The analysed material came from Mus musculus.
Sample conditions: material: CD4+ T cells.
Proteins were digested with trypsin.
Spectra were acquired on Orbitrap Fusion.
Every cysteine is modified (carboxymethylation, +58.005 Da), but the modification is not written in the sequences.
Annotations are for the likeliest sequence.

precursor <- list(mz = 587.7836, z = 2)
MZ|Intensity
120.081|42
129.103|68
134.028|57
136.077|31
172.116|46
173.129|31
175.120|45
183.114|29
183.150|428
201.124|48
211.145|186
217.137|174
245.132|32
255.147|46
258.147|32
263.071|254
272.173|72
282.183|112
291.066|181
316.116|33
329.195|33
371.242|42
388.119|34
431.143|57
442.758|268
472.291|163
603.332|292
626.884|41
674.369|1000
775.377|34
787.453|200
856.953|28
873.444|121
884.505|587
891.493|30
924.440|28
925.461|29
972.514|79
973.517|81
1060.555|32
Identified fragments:
mz,ion
175.120,y1
272.173,y2
371.242,y3
472.291,y4
603.332,y5
674.369,y6
787.453,y7
884.505,y8
442.758,y8 2+
291.066,b2
388.119,b3
255.147,y2-NH3
134.028,a1
263.071,a2
173.129,internal TV-CO
183.114,internal TV-H2O
183.150,internal PI-CO
201.124,internal TV
211.145,internal PI
282.183,internal PIA
Putative IDs:
  CEPIAMTVPR (99%)
Modified residues: only the fixed ones; Elemental formula: C49H83N13O16S2; Calculated mass: 1173.5522 Da; Matched intensity: 80%; Bonds covered: 8 of 9; Protein match: Coronin-1A (Coro1a, O89053); Residues: 345-354; Organism: Mus musculus; Measured neutral mass: 1173.553 Da